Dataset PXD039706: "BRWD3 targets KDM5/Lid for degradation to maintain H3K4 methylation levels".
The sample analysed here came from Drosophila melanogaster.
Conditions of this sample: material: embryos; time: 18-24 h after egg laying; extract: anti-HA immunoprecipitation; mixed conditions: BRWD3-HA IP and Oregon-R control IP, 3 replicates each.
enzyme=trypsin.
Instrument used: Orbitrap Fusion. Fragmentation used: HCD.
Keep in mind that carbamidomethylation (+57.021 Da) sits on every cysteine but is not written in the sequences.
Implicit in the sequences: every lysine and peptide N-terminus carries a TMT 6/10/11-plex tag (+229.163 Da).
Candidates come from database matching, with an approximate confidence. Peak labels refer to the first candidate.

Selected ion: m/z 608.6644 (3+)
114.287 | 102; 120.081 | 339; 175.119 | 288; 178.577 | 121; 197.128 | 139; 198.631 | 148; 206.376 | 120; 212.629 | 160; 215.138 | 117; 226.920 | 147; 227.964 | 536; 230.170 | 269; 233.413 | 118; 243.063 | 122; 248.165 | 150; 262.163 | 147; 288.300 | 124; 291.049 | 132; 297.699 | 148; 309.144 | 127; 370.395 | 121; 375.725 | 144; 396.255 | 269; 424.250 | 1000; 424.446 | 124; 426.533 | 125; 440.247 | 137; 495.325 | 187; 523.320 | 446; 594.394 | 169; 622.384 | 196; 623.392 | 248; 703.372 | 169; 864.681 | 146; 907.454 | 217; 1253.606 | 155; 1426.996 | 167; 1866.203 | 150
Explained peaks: [(175.12, "y1 +R"), (703.37, "y6"), (424.25, "b2 +GH"), (212.63, "b2^2"), (523.32, "b3 +V"), (262.16, "b3^2"), (622.38, "b4 +V"), (375.73, "b5^2 +Q"), (440.25, "b6^2 +E"), (396.26, "a2"), (495.33, "a3"), (594.39, "a4"), (230.17, "tag ion")]
Top hit: GHVVQELEQLASER
Confidence: very strong
Close rivals: n/a
Modified residues: only the fixed ones
Monoisotopic mass: 1822.9740 Da
Measured neutral mass: 1822.971 Da
Order not fixed by the main ion series: G1-H2, L7-E8, Q9-E13